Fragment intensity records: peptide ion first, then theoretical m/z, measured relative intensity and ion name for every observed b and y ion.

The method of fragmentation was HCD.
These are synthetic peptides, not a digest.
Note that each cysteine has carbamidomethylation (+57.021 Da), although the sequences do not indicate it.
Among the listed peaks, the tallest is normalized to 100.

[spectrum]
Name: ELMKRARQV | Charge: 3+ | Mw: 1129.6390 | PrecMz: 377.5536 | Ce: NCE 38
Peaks
118.086   6 [y1]; 246.145   3 [y2]; 315.196   11 [y5²⁺]; 365.207   4 [b6²⁺];
379.243   52 [y6²⁺]; 402.246   7 [y3]; 443.258   25 [b7²⁺]; 444.763   100 [y7²⁺];
473.283   28 [y4]; 501.305   20 [y8²⁺]; 507.287   6 [b8²⁺]; 629.384   1 [y5];
729.408   2 [b6]

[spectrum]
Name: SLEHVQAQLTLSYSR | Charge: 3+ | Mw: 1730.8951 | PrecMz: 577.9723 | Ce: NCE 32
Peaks
175.119   10 [y1]; 201.123   12 [b2]; 262.151   6 [y2]; 313.169   3 [y5²⁺];
330.166   1 [b3]; 347.680   6 [b6²⁺]; 363.693   1 [y6²⁺]; 383.198   13 [b7²⁺];
425.214   22 [y3]; 447.227   14 [b8²⁺]; 467.225   12 [b4]; 503.769   5 [b9²⁺];
512.246   100 [y4]; 554.293   8 [b10²⁺]; 566.293   26 [b5]; 625.330   72 [y5];
654.351   1 [b12²⁺]; 694.352   34 [b6]; 726.378   85 [y6]; 765.389   31 [b7];
766.397   10 [y13²⁺]; 779.399   3 [b14²⁺]; 839.462   35 [y7]; 893.448   42 [b8];
967.521   3 [y8]; 1006.532   9 [b9]; 1038.558   2 [y9]; 1107.579   3 [b10];
1166.616   1 [y10]; 1265.685   1 [y11]

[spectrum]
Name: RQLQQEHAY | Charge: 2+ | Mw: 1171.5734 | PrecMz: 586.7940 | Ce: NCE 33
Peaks
182.081   7 [y1]; 253.118   6 [y2]; 263.658   2 [b4²⁺]; 285.167   3 [b2];
327.688   4 [b5²⁺]; 390.177   14 [y3]; 392.209   3 [b6²⁺]; 398.251   6 [b3];
460.738   100 [b7²⁺]; 496.257   35 [b8²⁺]; 519.220   2 [y4]; 526.310   13 [b4];
647.278   1 [y5]; 654.368   19 [b5]; 775.337   1 [y6]; 783.411   84 [b6];
888.421   1 [y7]; 920.470   10 [b7]; 1016.480   1 [y8]

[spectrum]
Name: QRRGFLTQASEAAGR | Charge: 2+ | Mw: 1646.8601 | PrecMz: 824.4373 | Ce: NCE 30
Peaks
175.119   77 [y1]; 285.167   34 [b2]; 374.215   54 [y4]; 441.268   44 [b3];
637.834   25 [b11²⁺]; 682.357   66 [y13²⁺]; 737.381   100 [b14²⁺]; 760.408   65 [y14²⁺];
1207.607   53 [y12]